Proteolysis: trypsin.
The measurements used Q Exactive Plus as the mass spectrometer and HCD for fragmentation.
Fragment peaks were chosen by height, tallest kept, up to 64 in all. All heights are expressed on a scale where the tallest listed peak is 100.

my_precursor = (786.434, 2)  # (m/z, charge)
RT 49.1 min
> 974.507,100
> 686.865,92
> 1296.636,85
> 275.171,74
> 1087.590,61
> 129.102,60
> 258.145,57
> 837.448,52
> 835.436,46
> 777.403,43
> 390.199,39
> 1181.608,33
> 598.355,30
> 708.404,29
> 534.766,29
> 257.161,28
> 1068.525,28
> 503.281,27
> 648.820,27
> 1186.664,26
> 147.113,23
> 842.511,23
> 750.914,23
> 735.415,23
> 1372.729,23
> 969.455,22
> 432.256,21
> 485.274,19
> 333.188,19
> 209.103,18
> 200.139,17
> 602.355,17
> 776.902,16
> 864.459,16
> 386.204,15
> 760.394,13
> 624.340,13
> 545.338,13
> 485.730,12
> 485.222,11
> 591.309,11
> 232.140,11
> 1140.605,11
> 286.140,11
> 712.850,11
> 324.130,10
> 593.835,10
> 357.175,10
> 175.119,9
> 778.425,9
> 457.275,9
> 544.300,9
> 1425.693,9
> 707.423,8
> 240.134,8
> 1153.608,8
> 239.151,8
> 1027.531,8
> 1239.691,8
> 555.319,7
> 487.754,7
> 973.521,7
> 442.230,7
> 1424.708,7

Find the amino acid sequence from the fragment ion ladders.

The precursor at m/z 786.434 with charge 2+ has a neutral mass of 1570.853 Da.

From a start of water plus a proton (19.018), the y ions read from the C-terminal end:
y1 175.119: +156.101 = R
y2 232.140: +57.021 = G
y3 333.188: +101.048 = T
y4 432.256: +99.068 = V
y5 545.338: +113.082 = L/I
y6 708.404: +163.066 = Y
y7 837.448: +129.044 = E
y8 974.507: +137.059 = H
y9 1087.590: +113.083 = L/I
y10 1186.664: +99.074 = V
y(n) 1372.729: +186.065 = a gap, perhaps W, or A + D, or E + G
Last y -> MH+ (whole peptide): 199.13 = a gap, perhaps A + K

Starting from a proton (1.007), the b series reads from the N-terminus:
b2 200.139: +199.132 = a gap, perhaps A + K
b3 257.161: +57.022 = G
b4 386.204: +129.043 = E
b5 485.274: +99.070 = V
b6 598.355: +113.081 = L/I
b7 735.415: +137.060 = H
b8 864.459: +129.044 = E
b9 1027.531: +163.072 = Y
b10 1140.605: +113.074 = L/I

These steps get as far as {199.132}GEVLHEYLVTGR, leaving the gaps open. Leu and Ile weigh the same, so both are written L.

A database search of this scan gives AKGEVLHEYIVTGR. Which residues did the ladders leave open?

199.132: AK, 199.132 by calculation
Whole peptide: calculated 1570.847 Da, measured 1570.853.

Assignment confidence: 99%
Assigned peaks:
m/z 175.119: y1
m/z 232.140: y2
m/z 333.188: y3
m/z 432.256: y4
m/z 545.338: y5
m/z 708.404: y6
m/z 837.448: y7
m/z 974.507: y8
m/z 487.754: y8^2+
m/z 1087.590: y9
m/z 544.300: y9^2+
m/z 1186.664: y10
m/z 593.835: y10^2+
m/z 1372.729: y12
m/z 686.865: y12^2+
m/z 750.914: y13^2+
m/z 200.139: b2
m/z 257.161: b3
m/z 386.204: b4
m/z 485.274: b5
m/z 598.355: b6
m/z 735.415: b7
m/z 864.459: b8
m/z 1027.531: b9
m/z 1140.605: b10
m/z 239.151: b3-18
m/z 240.134: b3-17
m/z 457.275: a5
m/z 707.423: a7
m/z 258.145: internal VTG
m/z 286.140: internal GEV